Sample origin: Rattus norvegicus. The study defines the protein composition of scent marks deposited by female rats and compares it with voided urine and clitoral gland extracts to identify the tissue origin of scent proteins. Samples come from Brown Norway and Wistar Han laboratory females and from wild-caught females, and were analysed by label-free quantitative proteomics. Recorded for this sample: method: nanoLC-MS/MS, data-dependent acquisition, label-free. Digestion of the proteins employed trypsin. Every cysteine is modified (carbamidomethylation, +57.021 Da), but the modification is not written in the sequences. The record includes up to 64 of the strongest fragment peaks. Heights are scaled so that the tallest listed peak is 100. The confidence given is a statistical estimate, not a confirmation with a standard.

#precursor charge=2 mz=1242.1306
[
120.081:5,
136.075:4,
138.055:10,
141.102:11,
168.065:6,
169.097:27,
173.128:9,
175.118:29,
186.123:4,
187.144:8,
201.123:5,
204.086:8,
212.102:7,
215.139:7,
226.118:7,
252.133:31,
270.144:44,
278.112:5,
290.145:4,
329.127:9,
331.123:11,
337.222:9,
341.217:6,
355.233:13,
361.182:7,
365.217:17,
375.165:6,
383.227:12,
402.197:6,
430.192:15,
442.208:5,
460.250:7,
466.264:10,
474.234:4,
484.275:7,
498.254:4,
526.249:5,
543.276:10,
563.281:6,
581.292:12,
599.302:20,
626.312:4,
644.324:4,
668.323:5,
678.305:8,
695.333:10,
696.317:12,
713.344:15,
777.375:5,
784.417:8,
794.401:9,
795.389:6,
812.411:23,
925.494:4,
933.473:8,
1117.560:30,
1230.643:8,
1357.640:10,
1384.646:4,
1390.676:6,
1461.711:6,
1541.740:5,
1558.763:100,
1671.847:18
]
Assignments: y1 +R at 175.118 | y2 +D at 290.145 | y3 +A at 361.182 | y4 +V at 460.250 | y8 at 933.473 | y10 +PS at 1117.560 | y11 +L at 1230.643 | y12 +C at 1390.676 | y13 +A at 1461.711 | y14 +P at 1558.763 | y15 +I at 1671.847 | b2 +PA at 169.097 | b3 +T at 270.144 | b4 +I at 383.227 | b5 +T at 484.275 | b6 +D at 599.302 | b7 +N at 713.344 | b8 +V at 812.411 | b9 +I at 925.494 | y14-NH3 at 1541.740 | b3-H2O at 252.133 | b4-H2O at 365.217 | b5-H2O at 466.264 | b6-H2O at 581.292 | b7-H2O at 695.333 | b7-NH3 at 696.317 | b8-H2O at 794.401 | b8-NH3 at 795.389 | a2 at 141.102 | a4 at 355.233 | a8 at 784.417 | TI-CO internal at 187.144 | PN internal at 212.102 | TI internal at 215.139 | NY internal at 278.112 | PAC internal at 329.127 | TDN internal at 331.123 | PNY internal at 375.165 | TDNV internal at 430.192 | IPAC internal at 442.208 | PNYV internal at 474.234 | immonium Y at 136.075
Interpretation: PATITDNVIPACLPSPNYVVADR (99%)
Theoretical neutral mass: 2482.2526 Da | Backbone bonds with an ion: 17 of 22 | Source protein: Plasminogen (Plg, Q01177) | Position in protein: 676-698 | Species: Rattus norvegicus